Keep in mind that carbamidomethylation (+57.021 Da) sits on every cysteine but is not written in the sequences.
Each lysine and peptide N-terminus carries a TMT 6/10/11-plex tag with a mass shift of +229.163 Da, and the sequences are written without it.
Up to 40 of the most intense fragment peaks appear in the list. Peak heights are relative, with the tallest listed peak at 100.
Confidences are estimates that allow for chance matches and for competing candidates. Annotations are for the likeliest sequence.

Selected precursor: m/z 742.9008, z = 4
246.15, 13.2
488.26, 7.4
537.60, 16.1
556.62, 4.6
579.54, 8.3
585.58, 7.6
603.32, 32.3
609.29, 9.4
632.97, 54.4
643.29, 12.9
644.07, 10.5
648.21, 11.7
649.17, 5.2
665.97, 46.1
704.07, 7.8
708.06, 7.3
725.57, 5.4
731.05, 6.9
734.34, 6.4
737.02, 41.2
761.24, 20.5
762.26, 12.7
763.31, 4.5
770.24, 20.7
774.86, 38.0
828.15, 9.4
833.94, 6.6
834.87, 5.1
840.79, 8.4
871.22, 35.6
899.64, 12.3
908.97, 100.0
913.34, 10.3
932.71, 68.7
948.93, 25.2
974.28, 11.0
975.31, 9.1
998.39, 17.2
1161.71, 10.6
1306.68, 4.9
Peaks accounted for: 246.15 [y2], 488.26 [y4], 648.21 [y5], 761.24 [y6], 974.28 [y8], 899.64 [y17^2], 871.22 [y22^3], 770.24 [b10^2], 913.34 [b13^2], 998.39 [b15^2], 537.60 [b5^2 or y9^2], 643.29 [b7^2 or y12-NH3^2], 948.93 [b14^2 or y18^2], 649.17 [y5+i], 762.26 [y6+i]
Interpretation: EKLEDPDPGVQSAAVNVICELAR, probability 0.99
PTMs: only the fixed ones
Monoisotopic mass: 2967.5741 Da
Precursor error: -0.0 ppm
Explained intensity: 31%
Taxon: Mus musculus

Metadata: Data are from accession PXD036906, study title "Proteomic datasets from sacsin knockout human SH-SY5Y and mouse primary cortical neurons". The sample under study is from Mus musculus. Digest: trypsin. Dissociation method: CID. Expect fragment mass errors of up to 0.5 m/z.